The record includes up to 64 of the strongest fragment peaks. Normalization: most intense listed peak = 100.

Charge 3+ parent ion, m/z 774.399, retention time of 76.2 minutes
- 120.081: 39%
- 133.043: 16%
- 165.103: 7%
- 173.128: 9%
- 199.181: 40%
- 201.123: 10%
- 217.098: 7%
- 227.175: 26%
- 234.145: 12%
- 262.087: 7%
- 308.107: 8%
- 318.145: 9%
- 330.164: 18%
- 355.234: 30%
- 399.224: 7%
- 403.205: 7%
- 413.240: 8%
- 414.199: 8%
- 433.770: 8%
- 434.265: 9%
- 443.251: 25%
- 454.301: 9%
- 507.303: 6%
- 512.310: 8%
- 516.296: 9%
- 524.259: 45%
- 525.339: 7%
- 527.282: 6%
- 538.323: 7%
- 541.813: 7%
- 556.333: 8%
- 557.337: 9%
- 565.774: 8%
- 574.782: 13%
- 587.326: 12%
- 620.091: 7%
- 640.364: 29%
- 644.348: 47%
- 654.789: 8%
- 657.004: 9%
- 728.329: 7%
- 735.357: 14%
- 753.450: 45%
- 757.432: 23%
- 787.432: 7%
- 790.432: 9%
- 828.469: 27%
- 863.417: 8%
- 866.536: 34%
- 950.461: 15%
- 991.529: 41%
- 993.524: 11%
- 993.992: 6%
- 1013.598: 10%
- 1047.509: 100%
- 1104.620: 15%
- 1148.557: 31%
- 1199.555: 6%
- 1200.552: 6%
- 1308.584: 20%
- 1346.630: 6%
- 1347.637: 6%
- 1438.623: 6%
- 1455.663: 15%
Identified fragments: 234.145 (y2) | 434.265 (y4) | 735.357 (y6) | 863.417 (y7) | 950.461 (y8) | 1047.509 (y9) | 524.259 (y9++) | 1148.557 (y10) | 574.782 (y10++) | 1308.584 (y11) | 654.789 (y11++) | 1455.663 (y12) | 728.329 (y12++) | 227.175 (b2) | 355.234 (b3) | 454.301 (b4) | 525.339 (b5) | 640.364 (b6) | 753.450 (b7) | 866.536 (b8) | 1013.598 (b9) | 565.774 (y10-H2O++) | 1438.623 (y12-NH3) | 199.181 (a2) | 262.087 (int. C[+57.0215]T) | 308.107 (int. FC[+57.0215]) | 399.224 (int. VADL) | 413.240 (int. ADLI) | 414.199 (int. QVAD) | 120.081 (immonium F) | 133.043 (immonium C(cam))
Possible identities:
  LIQVADLIFC[+57.0215]TPSQWDSLSK	very strong, 99%
Modified residues: carbamidomethylation on C10 | Calculated monoisotopic mass: 2320.1773 Da | Matched intensity: 61% | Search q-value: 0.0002 | Protein: Pre-mRNA-splicing factor brr2 (brr2, Q9UT24) | Location: 1456-1475 | Measured neutral mass: 2320.175 Da | Residues whose order the peaks leave open: W15-D16, S17-L18, S19-K20
Looks chimeric with: SLELLYALGALNNR [z=2] - 201.123 (b2) | 330.164 (b3) | 403.205 (y3) | 443.251 (b4) | 556.333 (b5) | 587.326 (y5) | 644.348 (y6) | 757.432 (y7) | 790.432 (b7) | 828.469 (y8) | 991.529 (y9) | 1104.620 (y10)

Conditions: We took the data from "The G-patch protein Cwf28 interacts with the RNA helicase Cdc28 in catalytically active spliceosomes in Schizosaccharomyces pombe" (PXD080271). The sample material stems from Schizosaccharomyces pombe. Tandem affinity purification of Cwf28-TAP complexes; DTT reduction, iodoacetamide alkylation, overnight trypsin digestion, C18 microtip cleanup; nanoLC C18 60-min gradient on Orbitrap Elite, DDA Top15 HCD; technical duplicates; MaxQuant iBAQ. Experimental condition: strain: h- cwf28-TAP::KanMX4; genotype: Cwf28 C-terminally TAP-tagged; material: tandem affinity purification eluate from cells; treatment: bait: Cwf28-TAP; medium: YE + 5S, 32 °C; extract: tandem affinity purification, tryptic digest. Cleavage enzyme: trypsin. The fragmentation method was HCD, and the measurements were made on LTQ Orbitrap Elite.